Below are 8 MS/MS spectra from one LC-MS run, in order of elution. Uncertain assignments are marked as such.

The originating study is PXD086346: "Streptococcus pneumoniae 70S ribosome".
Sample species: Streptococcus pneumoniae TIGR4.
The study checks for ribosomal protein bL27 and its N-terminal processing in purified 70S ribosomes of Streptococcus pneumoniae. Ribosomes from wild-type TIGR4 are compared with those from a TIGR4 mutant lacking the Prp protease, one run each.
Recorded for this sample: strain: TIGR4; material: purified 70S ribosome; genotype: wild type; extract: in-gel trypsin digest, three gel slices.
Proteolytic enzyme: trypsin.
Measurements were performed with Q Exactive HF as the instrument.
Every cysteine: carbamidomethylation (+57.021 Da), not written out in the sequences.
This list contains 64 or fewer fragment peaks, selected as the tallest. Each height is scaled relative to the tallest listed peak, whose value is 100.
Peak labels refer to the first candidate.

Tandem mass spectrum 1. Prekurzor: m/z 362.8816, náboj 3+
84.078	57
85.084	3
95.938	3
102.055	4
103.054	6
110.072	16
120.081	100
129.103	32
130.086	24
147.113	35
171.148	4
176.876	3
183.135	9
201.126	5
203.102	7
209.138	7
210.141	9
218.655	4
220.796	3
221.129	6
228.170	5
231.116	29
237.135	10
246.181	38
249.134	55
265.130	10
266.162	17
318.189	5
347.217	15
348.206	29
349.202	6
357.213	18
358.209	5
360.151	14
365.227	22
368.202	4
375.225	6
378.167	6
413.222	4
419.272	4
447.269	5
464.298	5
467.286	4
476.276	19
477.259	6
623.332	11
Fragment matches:
147.113,y1 +K
246.181,y2 +V
375.225,y3 +E
476.276,y4 +T
623.332,y5 +F
266.162,b2 +KH
365.227,b3 +V
464.298,b4 +V
129.103,y1-H2O
130.086,y1-NH3
228.170,y2-H2O
249.134,b2-NH3
347.217,b3-H2O
348.206,b3-NH3
447.269,b4-NH3
357.213,p-NH3+++
209.138,internal HV-CO
237.135,internal HV
378.167,internal FTE
102.055,Imm-E
110.072,Imm-H
120.081,Imm-F
What it could be:
1) KHVVFTEVK | very high, 99%
Elemental formula: C51H83N13O13
Calculated mass: 1085.6233 Da
Share of listed intensity explained: 70%

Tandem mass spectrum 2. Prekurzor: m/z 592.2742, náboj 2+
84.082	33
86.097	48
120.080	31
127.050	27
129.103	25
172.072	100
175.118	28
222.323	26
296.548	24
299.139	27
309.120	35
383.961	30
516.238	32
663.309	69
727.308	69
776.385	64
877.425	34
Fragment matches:
175.118,y1 +R
727.308,y5
172.072,b2 +GN
516.238,y4-CH4SO
663.309,y5-CH4SO
86.097,Imm-L/I
120.080,Imm-F
What it could be:
1) GNATLFEM[+15.9949]ER | high, 90%
Elemental formula: C49H78N14O18S
Calculated mass: 1182.5339 Da
Share of listed intensity explained: 54%

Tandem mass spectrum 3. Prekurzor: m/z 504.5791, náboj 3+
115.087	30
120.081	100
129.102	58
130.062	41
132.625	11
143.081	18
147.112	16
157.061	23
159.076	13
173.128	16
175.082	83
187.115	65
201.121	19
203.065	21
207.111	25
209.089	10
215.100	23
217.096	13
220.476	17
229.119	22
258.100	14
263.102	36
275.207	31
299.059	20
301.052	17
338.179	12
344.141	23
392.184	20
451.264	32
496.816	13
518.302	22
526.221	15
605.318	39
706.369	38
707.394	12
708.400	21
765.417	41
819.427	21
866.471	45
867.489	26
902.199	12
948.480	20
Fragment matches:
147.112,y1 +K
275.207,y2 +K
605.318,y6
706.369,y7 +T
948.480,y9 +EL
203.065,b2 +DS
129.102,y1-H2O
344.141,internal DVE
120.081,Imm-F
What it could be:
1) DSFDVELTSAGDKK | high, 90%
Elemental formula: C64H102N16O26
Calculated mass: 1510.7151 Da
Share of listed intensity explained: 30%
Probably mixed in: AADGQTVTGGSILYR, charge 3, m/z 503.60; its peaks: b2 143.081, y2 338.179, y3 451.264, y6 708.400, y7 765.417, y8 866.471

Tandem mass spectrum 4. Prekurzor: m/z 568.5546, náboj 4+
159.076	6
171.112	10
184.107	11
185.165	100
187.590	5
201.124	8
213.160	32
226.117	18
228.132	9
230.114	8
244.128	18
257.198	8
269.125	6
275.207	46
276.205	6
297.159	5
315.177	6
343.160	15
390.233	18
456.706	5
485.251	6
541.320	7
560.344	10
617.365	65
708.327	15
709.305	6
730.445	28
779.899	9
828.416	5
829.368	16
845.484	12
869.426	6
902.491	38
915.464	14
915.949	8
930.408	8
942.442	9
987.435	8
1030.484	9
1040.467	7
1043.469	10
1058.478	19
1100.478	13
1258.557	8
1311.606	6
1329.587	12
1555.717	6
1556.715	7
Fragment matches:
275.207,y2 +KK
390.233,y3 +D
560.344,y5 +GI
617.365,y6 +G
730.445,y7 +I
845.484,y8 +D
902.491,y9 +G
779.899,y15++
915.464,y18++ +GTI
213.160,b2 +IV
257.198,y2-H2O
185.165,a2
159.076,internal GT
171.112,internal VA
228.132,internal VAG
230.114,internal AGT
244.128,internal DK
343.160,internal GDIG
What it could be:
1) IVAGTGTIDRDGNVGDIGGIDKK | high, 90%
Elemental formula: C95H163N29O35
Calculated mass: 2270.1866 Da
Share of listed intensity explained: 63%

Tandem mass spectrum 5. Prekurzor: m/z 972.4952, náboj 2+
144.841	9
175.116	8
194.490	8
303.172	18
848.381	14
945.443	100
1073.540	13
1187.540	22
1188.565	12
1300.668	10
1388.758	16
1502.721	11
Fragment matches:
175.116,y1 +R
303.172,y2 +Q
848.381,y6
945.443,y7 +P
1073.540,y8 +K
1300.668,y10 +LN
1502.721,y12 +DS
What it could be:
1) VGIATDSLNKPWTEEQR | high, 90%
Elemental formula: C84H134N24O29
Calculated mass: 1942.9749 Da
Share of listed intensity explained: 72%

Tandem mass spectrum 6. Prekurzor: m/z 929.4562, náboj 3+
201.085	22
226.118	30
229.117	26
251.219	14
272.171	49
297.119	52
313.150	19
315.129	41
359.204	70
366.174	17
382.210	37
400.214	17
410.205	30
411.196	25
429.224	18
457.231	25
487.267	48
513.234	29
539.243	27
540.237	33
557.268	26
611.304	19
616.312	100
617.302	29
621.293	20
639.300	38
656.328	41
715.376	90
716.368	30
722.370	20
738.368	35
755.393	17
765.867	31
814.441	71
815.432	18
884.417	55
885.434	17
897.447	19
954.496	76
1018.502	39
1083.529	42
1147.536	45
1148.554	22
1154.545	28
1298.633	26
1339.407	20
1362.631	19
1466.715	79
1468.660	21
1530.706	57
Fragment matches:
272.171,y2 +PR
359.204,y3 +S
487.267,y4 +Q
616.312,y5 +E
715.376,y6 +V
814.441,y7 +V
1018.502,y9 +GM[+15.9949]
1147.536,y10 +E
1362.631,y13 +GSA
1530.706,y15 +PA
765.867,y15++
201.085,b2 +EA
315.129,b3 +N
656.328,b6 +IEV
755.393,b7 +V
954.496,y9-CH4SO
1298.633,y13-CH4SO
1466.715,y15-CH4SO
297.119,b3-H2O
410.205,b4-H2O
411.196,b4-NH3
539.243,b5-H2O
540.237,b5-NH3
639.300,b6-NH3
738.368,b7-NH3
226.118,internal PAG
229.117,internal EV
313.150,internal QSP
457.231,internal EVVE
513.234,internal PAGSAE
What it could be:
1) EANIEVVEVTTAPAGSAEGM[+15.9949]VVEQSPR | very high, 99%
Elemental formula: C116H192N32O45S
Calculated mass: 2785.3440 Da
Share of listed intensity explained: 73%

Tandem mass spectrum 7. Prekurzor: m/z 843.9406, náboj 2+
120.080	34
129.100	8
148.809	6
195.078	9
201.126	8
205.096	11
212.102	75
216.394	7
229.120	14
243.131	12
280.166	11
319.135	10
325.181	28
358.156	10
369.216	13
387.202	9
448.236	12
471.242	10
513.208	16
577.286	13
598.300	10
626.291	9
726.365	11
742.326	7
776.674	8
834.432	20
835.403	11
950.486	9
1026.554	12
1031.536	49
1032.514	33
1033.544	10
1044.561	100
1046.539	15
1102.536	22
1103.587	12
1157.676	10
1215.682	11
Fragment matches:
448.236,y4
577.286,y5 +E
834.432,y8 +SAV
1044.561,y10 +PL
205.096,b2 +FG
319.135,b3 +N
1026.554,y10-H2O
513.208,b5-NH3
626.291,b6-NH3
120.080,Imm-F
What it could be:
1) FGNPNLPLSAVEEATK | low, 45%
2) FGNPNLPISAVEEATK | low, 45%
Leucine and isoleucine cannot be told apart here.

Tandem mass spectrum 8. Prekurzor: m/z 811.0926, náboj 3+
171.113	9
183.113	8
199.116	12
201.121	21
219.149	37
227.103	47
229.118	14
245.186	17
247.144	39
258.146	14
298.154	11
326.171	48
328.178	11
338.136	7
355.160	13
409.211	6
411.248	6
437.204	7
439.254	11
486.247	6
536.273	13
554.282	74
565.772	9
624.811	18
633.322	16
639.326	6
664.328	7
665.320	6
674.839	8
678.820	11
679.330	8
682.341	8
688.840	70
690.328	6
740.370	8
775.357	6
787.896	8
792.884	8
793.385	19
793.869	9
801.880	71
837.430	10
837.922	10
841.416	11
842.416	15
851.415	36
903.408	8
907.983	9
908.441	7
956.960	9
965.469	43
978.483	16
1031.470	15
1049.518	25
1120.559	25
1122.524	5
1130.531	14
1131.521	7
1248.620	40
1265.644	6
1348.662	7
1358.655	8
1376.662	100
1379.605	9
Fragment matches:
245.186,y2 +LI
247.144,b2 +VF
740.370,b7
841.416,b8 +T
978.483,b9 +H
1049.518,b10 +A
1120.559,b11 +A
1248.620,b12 +Q
624.811,b12++
1376.662,b13 +Q
688.840,b13++
801.880,b15++ +PE
851.415,b16++ +V
965.469,b18++ +LD
837.430,y16-H2O++
1358.655,b13-H2O
792.884,b15-H2O++
793.385,b15-NH3++
842.416,b16-H2O++
956.960,b18-NH3++
219.149,a2
171.113,internal GL
183.113,internal IS-H2O
201.121,internal IS
227.103,internal PE
229.118,internal EV
258.146,internal ISG
326.171,internal PEV
355.160,internal QPE
439.254,internal PEVL
554.282,internal PEVLD
What it could be:
1) VFVGAEHTHAAQQPEVLDISGLI | very high, 99%
Elemental formula: C109H171N29O34
Calculated mass: 2430.2543 Da
Share of listed intensity explained: 76%